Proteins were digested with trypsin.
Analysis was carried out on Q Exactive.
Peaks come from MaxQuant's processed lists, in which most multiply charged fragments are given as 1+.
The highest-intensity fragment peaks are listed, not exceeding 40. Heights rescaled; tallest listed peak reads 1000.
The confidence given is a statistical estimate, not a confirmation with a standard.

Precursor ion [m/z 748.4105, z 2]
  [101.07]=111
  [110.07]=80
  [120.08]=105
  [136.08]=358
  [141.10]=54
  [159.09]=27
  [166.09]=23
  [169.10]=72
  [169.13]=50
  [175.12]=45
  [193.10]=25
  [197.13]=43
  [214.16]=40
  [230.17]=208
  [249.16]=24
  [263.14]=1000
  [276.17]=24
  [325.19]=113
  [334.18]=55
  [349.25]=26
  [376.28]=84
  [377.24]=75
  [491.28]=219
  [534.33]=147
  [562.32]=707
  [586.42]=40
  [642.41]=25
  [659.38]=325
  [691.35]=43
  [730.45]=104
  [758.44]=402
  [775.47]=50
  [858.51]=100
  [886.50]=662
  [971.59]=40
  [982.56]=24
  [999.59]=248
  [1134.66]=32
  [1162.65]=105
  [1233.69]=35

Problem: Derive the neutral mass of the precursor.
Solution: The value is 1494.806 Da, the product of (m/z − 1.00728) and 2.

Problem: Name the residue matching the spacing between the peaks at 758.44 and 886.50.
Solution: The observed gap, 128.06, agrees with the residue mass of glutamine (Q), 128.06.

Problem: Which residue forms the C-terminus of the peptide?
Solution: The residue is phenylalanine (F).

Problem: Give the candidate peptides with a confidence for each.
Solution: (tmt)-FNAPVQIYAPF
Confidence in the match: 0.99

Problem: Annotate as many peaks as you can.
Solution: 101.07: Q immonium; 120.08: F immonium; 136.08: Y immonium; 141.10: internal AP-CO; 166.09: y1+; 169.10: internal AP; 169.13: internal PV-CO; 197.13: internal PV; 230.17: whole tag; 263.14: y2+; 325.19: internal PVQ; 334.18: y3+; 349.25: a1+; 377.24: b1+; 491.28: b2+; 534.33: a3+; 562.32: b3+; 659.38: b4+; 730.45: a5+; 758.44: b5+; 858.51: a6+; 886.50: b6+; 971.59: a7+; 982.56: b7-NH3+; 999.59: b7+; 1134.66: a8+; 1162.65: b8+; 1233.69: b9+

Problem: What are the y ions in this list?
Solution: y1, y2 and y3.

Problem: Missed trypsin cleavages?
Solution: Count: 0.

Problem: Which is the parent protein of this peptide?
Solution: ABC-type transporter, periplasmic component: HAAT family (livK2, Q0K7B6), residues 320 to 330.

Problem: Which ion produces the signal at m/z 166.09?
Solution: mz=166.09; ion=y1+; description=the last residue (F), charge 1+